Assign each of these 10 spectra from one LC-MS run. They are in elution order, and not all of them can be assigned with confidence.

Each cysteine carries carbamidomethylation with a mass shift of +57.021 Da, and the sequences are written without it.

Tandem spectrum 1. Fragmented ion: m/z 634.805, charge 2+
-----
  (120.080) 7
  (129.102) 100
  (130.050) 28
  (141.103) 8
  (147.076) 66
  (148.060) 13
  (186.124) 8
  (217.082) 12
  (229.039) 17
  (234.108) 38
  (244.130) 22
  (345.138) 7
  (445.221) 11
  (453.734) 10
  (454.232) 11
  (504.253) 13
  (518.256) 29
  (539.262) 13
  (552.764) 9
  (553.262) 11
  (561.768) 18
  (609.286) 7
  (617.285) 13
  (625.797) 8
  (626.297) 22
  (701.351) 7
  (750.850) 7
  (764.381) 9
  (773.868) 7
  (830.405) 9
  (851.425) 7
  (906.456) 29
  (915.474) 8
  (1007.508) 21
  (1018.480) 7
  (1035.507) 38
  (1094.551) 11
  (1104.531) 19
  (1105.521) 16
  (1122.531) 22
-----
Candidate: KVRFCTNESQ (confidence 0.90)
Modifications: only the fixed ones
Matched intensity: 61%
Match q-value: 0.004
Measured neutral mass: 1267.595 Da
Annotated peaks:
- 147.076: y1
- 234.108: y2
- 906.456: b7
- 453.734: b7^2
- 1035.507: b8
- 518.256: b8^2
- 1122.531: b9
- 561.768: b9^2
- 130.050: y1-NH3
- 217.082: y2-NH3
- 345.138: y3-H2O
- 445.221: b7-NH3^2
- 1018.480: b8-NH3
- 1104.531: b9-H2O
- 1105.521: b9-NH3
- 552.764: b9-H2O^2
- 553.262: b9-NH3^2
- 1007.508: a8
- 625.797: p-H2O^2
- 626.297: p-NH3^2
- 120.080: Imm-F
- 454.232: b7^2 isotope

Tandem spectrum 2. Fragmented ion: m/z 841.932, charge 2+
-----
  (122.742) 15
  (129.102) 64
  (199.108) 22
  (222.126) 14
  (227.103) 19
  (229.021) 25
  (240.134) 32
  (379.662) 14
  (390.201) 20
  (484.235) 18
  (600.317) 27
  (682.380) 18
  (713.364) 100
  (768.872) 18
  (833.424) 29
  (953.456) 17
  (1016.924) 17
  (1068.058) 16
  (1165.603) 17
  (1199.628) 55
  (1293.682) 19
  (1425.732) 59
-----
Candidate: KEPEPKDEVLQQKD (confidence 0.90)
Modifications: none
Matched intensity: 74%
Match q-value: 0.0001
Measured neutral mass: 1681.849 Da
Annotated peaks:
- 390.201: y3
- 1199.628: y10
- 600.317: y10^2
- 1425.732: y12
- 713.364: y12^2
- 484.235: b4
- 953.456: b8
- 1165.603: b10
- 1293.682: b11
- 768.872: y13-H2O^2
- 240.134: b2-H2O
- 833.424: p-NH3^2
- 199.108: EP-CO internal
- 227.103: EP internal
- 682.380: PKDEVL internal

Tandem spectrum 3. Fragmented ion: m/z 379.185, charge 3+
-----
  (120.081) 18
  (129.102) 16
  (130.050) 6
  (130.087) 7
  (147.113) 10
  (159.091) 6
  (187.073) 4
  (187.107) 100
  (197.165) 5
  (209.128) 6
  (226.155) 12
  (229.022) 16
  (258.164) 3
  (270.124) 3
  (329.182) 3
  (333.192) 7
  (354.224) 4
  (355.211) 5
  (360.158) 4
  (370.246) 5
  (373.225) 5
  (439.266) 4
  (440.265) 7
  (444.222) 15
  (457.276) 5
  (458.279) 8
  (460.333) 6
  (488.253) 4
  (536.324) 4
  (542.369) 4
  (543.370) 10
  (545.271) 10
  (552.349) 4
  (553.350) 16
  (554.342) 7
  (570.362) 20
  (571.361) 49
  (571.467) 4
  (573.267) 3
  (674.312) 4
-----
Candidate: KPFDGEEWK (confidence 0.99)
Modifications: none
Matched intensity: 31%
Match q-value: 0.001
Measured neutral mass: 1134.533 Da
Annotated peaks:
- 147.113: y1
- 333.192: y2
- 226.155: b2
- 373.225: b3
- 488.253: b4
- 545.271: b5
- 674.312: b6
- 129.102: y1-H2O
- 130.087: y1-NH3
- 444.222: y3-H2O
- 573.267: y4-H2O
- 209.128: b2-NH3
- 355.211: b3-H2O
- 360.158: PFD internal
- 120.081: Imm-F
- 159.091: Imm-W

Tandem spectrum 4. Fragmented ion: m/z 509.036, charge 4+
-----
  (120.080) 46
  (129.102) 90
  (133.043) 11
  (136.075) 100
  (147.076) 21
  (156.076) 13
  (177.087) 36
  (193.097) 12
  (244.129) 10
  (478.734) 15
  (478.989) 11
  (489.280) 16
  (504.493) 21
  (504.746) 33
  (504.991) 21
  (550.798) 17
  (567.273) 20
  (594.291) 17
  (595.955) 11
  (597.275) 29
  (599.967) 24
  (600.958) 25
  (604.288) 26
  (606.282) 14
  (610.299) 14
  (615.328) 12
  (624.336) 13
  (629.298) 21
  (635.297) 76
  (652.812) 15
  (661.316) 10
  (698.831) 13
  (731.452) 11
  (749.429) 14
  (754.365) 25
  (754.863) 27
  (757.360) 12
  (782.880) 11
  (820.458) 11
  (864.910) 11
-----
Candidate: KATSTRAQQQLAFLEGRK (confidence 0.60)
Measured neutral mass: 2032.115 Da
Annotated peaks:
- 489.280: y4
- 749.429: y6
- 820.458: y7
- 550.798: b10^2
- 129.102: y1-H2O
- 120.080: Imm-F

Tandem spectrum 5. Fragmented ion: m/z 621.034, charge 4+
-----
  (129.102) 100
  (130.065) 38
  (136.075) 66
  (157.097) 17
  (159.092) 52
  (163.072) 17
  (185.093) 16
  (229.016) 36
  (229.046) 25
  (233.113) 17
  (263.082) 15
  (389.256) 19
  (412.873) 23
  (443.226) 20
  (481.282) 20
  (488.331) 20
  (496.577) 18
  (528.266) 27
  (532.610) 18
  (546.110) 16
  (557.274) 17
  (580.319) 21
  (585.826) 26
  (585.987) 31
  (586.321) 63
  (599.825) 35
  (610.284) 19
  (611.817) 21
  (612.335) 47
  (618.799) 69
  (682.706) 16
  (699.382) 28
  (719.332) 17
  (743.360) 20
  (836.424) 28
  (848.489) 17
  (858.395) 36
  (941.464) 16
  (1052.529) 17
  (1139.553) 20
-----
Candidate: KTTPEADDWSNPSSEPRDASKY (confidence 0.90)
Modifications: none
Matched intensity: 32%
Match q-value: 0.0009
Measured neutral mass: 2480.107 Da
Annotated peaks:
- 836.424: y7
- 1139.553: y10
- 618.799: y11^2
- 412.873: y11^3
- 719.332: y13^2
- 743.360: b7
- 858.395: b8
- 610.284: y11-NH3^2
- 157.097: b3-H2O^2
- 136.075: Imm-Y
- 159.092: Imm-W

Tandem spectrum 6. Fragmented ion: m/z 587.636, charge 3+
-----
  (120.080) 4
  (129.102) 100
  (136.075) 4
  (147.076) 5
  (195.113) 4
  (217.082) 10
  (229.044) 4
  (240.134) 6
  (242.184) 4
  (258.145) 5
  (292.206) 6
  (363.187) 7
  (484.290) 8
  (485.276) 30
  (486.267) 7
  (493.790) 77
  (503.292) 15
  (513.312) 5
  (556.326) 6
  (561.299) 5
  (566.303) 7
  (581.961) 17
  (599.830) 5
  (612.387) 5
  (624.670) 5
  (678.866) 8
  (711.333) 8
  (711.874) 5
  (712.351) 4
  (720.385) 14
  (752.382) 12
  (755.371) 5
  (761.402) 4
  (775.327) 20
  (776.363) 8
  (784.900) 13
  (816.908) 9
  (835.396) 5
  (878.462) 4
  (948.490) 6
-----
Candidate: KEM[+15.9949]GTPDVRIDTRLN (confidence 0.90)
Modifications: oxidation on M3
Matched intensity: 51%
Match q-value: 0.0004
Measured neutral mass: 1759.886 Da
Annotated peaks:
- 503.292: y4
- 493.790: y8^2
- 599.830: y10^2
- 678.866: y12^2
- 752.382: y13^2
- 816.908: y14^2
- 258.145: b2
- 775.327: b7
- 486.267: y4-NH3
- 720.385: y13-CH4SO^2
- 784.900: y14-CH4SO^2
- 240.134: b2-H2O
- 711.333: b7-CH4SO
- 566.303: p-CH4SO^3
- 581.961: p-NH3^3
- 217.082: DT internal
- 484.290: DVRI internal

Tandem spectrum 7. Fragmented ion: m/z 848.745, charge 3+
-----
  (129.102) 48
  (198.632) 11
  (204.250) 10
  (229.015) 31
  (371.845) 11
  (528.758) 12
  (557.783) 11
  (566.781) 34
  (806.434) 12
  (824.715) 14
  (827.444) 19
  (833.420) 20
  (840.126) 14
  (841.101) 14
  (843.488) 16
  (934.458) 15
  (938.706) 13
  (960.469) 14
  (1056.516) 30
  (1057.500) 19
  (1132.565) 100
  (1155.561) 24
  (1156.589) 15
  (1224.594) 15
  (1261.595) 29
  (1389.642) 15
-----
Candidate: KNVASGGGGVGDGVQEPTTGNWRGML (confidence 0.90)
Modifications: none
Matched intensity: 58%
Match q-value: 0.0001
Measured neutral mass: 2543.213 Da
Annotated peaks:
- 833.420: y7
- 934.458: y8
- 1132.565: y10
- 566.781: y10^2
- 1261.595: y11
- 1389.642: y12
- 827.444: b10
- 1056.516: b13
- 528.758: b13^2
- 1155.561: b14
- 557.783: y10-H2O^2
- 1057.500: y22-H2O^2

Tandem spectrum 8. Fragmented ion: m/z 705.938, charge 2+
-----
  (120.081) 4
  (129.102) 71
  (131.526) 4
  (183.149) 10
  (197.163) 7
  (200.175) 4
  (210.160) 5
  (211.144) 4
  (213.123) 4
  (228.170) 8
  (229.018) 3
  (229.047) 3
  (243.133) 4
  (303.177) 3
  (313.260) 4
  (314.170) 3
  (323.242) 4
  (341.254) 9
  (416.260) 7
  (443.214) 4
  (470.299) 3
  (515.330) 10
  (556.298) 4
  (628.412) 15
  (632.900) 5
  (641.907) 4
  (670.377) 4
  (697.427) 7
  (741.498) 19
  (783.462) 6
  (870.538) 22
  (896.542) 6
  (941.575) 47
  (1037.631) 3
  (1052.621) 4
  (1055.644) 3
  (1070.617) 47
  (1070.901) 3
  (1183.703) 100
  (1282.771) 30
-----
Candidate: KVLEAELLVLRQ (confidence 0.99)
Modifications: none
Matched intensity: 75%
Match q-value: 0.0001
Measured neutral mass: 1409.861 Da
Annotated peaks:
- 303.177: y2
- 416.260: y3
- 515.330: y4
- 628.412: y5
- 741.498: y6
- 870.538: y7
- 941.575: y8
- 1070.617: y9
- 1183.703: y10
- 1282.771: y11
- 228.170: b2
- 341.254: b3
- 470.299: b4
- 670.377: b6
- 783.462: b7
- 896.542: b8
- 632.900: b11^2
- 210.160: b2-H2O
- 211.144: b2-NH3
- 323.242: b3-H2O
- 200.175: a2
- 313.260: a3
- 697.427: p-NH3^2
- 243.133: LE internal
- 314.170: LEA internal
- 443.214: LEAE internal

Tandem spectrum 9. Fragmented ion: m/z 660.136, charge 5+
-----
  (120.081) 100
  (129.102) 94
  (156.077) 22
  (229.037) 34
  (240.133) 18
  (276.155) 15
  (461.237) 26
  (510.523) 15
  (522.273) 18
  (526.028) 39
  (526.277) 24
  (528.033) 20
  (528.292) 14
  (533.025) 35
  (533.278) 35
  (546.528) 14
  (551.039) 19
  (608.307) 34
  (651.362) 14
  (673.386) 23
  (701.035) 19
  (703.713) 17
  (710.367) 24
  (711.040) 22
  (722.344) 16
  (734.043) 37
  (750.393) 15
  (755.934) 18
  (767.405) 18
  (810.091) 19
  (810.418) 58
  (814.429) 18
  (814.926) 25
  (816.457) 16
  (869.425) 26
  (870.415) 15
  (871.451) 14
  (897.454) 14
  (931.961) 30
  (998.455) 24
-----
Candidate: KEVLAGRPLFPHVLCHNCAVEFNFGQKE (confidence 0.90)
Modifications: only the fixed ones
Matched intensity: 34%
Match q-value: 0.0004
Measured neutral mass: 3295.644 Da
Annotated peaks:
- 276.155: y2
- 461.237: y4
- 608.307: y5
- 722.344: y6
- 869.425: y7
- 998.455: y8
- 673.386: b12^2
- 710.367: b18^3
- 734.043: b19^3
- 810.091: b21^3
- 240.133: b2-H2O
- 120.081: Imm-F

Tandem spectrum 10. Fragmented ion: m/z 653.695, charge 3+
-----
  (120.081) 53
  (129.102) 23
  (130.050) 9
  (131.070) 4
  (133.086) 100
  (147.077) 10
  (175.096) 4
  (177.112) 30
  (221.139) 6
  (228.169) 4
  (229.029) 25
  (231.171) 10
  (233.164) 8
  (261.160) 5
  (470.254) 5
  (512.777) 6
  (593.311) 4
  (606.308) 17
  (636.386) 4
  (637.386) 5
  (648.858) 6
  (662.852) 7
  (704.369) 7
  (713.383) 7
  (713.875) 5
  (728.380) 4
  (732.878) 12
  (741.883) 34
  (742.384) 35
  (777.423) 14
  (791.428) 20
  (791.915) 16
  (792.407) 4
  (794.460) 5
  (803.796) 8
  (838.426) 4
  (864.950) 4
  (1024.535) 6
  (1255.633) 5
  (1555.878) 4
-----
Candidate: KVAIFGGTHGNELTGVFLV (confidence 0.90)
Modifications: none
Matched intensity: 40%
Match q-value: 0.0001
Measured neutral mass: 1958.063 Da
Annotated peaks:
- 231.171: y2
- 593.311: y11^2
- 228.169: b2
- 606.308: b12^2
- 662.852: b13^2
- 713.383: b14^2
- 741.883: b15^2
- 791.428: b16^2
- 864.950: b17^2
- 704.369: b14-H2O^2
- 732.878: b15-H2O^2
- 120.081: Imm-F
- 742.384: b15^2 isotope

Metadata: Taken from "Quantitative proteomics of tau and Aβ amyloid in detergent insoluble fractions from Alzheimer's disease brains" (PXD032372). The specimen is from Homo sapiens. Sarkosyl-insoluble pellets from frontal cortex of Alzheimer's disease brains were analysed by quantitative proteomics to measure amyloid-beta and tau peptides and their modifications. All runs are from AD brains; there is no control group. The sample: material: frontal cortex; clinical group: Alzheimer's disease. Digestion of the proteins employed Lys-N. The fragmentation method was HCD, and the measurements were made on Orbitrap Eclipse.